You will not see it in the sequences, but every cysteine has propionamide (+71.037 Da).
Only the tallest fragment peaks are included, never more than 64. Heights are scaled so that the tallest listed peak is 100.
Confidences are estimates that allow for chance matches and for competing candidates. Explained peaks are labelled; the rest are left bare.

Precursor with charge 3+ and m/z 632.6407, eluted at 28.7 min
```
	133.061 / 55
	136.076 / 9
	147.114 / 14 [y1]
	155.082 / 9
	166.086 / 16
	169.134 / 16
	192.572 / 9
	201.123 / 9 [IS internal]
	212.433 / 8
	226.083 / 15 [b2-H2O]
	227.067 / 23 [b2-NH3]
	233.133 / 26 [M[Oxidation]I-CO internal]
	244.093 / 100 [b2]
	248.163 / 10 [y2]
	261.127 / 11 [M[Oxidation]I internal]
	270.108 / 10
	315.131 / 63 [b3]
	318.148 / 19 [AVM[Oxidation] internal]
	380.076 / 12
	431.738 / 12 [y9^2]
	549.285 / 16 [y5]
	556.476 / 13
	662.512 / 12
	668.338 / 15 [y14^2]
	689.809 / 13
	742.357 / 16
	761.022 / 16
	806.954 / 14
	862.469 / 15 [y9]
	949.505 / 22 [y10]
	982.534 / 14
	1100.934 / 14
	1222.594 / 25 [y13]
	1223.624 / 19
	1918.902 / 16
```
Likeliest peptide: DQAVM[Oxidation]ISGESGAGKTEATK
Confidence: 99%
PTMs: oxidation on M5 | Molecular formula: C76H130N22O32S | Theoretical neutral mass: 1894.8942 Da | Error: +3.2 ppm | Matched intensity: 58% | Bonds covered: 9 of 18 | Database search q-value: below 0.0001 | Protein's organism: Homo sapiens | Stretches of unproven order: D1-Q2, V4-M5, S7-E9, G11-K14, T15-A17

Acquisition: Sample organism: Homo sapiens. Conditions of this sample: material: primary hepatic stellate cells; treatment: vehicle (PBS); time: 1 h; extract: anti-His tag co-immunoprecipitation. Proteins were digested with trypsin. Instrument: Orbitrap Fusion, HCD.